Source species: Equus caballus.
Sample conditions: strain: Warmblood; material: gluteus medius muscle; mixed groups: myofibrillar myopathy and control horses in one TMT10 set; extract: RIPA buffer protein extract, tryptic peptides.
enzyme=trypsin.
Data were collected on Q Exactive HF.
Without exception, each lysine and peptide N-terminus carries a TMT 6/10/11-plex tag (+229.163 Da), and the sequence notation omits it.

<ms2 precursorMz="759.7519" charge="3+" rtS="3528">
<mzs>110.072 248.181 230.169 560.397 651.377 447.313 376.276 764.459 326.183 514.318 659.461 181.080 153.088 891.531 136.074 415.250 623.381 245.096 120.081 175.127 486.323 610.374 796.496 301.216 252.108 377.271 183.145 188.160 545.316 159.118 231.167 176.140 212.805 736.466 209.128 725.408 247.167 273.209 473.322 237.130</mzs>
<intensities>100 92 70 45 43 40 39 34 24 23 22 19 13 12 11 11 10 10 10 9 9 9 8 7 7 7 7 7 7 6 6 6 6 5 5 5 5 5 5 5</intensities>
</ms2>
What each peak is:
110.072: immonium H
230.169: intact tag
252.108: internal-NH
273.209: a1
376.276: y1
415.250: b2
447.313: y2
486.323: a3
514.318: b3
545.316: b8(2+)
560.397: y3
623.381: a4
651.377: b4
659.461: y4
736.466: a5
764.459: b5
Suggested sequence: ANVHIPIDMM(+15.99)NHVLAK - weak; alternatively ANVHIPIDM(+15.99)MNHVLAK - weak
Positional isomers that this scan does not fully resolve.
From protein: Nebulin (NEB, F6U1P4)
Position in protein: 5753-5768
Organism: Equus caballus
Precursor neutral mass: 2276.234 Da